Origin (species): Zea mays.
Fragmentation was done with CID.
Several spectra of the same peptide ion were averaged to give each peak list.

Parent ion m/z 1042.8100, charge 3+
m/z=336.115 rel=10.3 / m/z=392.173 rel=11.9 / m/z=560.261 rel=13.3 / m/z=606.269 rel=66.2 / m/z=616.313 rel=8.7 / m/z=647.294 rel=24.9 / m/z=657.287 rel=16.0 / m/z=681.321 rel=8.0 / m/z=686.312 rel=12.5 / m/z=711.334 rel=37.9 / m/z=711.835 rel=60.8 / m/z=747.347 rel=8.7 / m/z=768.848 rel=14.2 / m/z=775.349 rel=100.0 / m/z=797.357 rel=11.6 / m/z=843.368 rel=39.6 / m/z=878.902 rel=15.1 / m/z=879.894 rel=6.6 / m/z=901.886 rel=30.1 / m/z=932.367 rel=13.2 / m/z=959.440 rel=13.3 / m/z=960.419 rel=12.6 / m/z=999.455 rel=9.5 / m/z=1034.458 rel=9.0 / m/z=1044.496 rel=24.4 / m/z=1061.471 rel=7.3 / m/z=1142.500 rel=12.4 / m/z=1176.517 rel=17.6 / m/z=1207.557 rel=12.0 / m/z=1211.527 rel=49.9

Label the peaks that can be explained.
[(657.287, "y5"), (843.368, "y6"), (999.455, "y8"), (1211.527, "y10"), (606.269, "y10++"), (711.334, "y12++"), (768.848, "y13++"), (797.357, "y14++"), (960.419, "y16++"), (1176.517, "y20++"), (392.173, "b3"), (560.261, "b5"), (647.294, "b6"), (775.349, "b8"), (959.440, "b10"), (1207.557, "b12"), (686.312, "b7-H2O"), (747.347, "a8"), (336.115, "int YGD"), (711.835, "y12++ iso1")]

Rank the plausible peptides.
VYEPASGAPSTFYYGDPLPDGVWYGFDR
Confidence: near certain, 99%
Not ruled out: none in contention

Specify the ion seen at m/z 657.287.
mz=657.287; ion=y5; description=the last 5 residues (YGFDR), charge 1+